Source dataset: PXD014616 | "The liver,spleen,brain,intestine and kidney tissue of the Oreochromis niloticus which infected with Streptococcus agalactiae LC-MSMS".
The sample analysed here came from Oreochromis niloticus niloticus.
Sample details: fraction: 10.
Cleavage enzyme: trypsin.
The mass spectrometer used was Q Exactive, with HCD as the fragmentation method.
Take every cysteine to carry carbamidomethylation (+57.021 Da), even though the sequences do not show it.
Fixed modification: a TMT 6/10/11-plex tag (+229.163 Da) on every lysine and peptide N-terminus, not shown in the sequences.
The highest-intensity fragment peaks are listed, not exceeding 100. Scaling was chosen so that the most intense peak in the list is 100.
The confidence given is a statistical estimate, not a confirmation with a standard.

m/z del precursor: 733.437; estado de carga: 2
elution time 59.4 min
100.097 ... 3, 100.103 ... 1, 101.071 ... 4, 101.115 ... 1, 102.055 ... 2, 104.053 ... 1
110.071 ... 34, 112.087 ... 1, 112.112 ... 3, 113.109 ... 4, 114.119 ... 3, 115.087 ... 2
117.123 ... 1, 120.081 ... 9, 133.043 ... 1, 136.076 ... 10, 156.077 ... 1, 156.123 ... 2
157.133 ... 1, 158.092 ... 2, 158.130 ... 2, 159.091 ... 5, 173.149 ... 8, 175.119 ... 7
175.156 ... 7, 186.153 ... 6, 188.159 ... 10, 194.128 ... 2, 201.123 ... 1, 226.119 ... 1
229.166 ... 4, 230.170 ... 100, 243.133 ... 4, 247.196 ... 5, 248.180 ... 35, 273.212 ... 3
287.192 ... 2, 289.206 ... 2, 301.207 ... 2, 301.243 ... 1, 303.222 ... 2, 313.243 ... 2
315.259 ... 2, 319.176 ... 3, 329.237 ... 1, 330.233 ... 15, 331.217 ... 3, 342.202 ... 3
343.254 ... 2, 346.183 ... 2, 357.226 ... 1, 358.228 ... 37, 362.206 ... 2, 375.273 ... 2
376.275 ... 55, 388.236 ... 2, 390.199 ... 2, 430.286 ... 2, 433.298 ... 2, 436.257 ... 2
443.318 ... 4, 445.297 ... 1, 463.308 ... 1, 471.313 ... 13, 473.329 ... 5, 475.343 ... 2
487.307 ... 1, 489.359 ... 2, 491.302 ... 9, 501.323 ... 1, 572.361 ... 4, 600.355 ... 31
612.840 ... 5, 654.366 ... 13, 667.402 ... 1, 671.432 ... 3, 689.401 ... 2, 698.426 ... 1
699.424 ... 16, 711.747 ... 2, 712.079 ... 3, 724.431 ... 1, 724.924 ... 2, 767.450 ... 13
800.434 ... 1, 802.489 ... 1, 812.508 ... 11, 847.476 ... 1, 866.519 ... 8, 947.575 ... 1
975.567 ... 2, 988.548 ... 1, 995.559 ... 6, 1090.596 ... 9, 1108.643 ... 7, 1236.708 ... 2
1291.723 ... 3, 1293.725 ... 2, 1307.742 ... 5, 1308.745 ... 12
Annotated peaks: immonium Q = 101.071, immonium E = 102.055, immonium Y = 136.076, cleaved tag = 230.170, internal LE = 243.133, a1+ = 330.233, internal LEV = 342.202, b1+ = 358.228, y1+ = 376.275, a2+ = 443.318, b2+ = 471.313, y2+ = 491.302, a3+ = 572.361, b3+ = 600.355, y3+ = 654.366, a4+ = 671.432, b4+ = 699.424, parent-H2O++ = 724.431, parent-NH3++ = 724.924, y4+ = 767.450, b5+ = 812.508, y5+ = 866.519, a6+ = 947.575, b6+ = 975.567, y6+ = 995.559, b7+ = 1090.596, y7+ = 1108.643
Ranking:
* QLEVLYDK (prob. 99%)
Matched intensity: 59% | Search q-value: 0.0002 | Protein: Myg1 exonuclease (MYG1, I3JC73) | Position in protein: 179-186 | Taxon: Oreochromis niloticus | Measured neutral mass: 1464.859 Da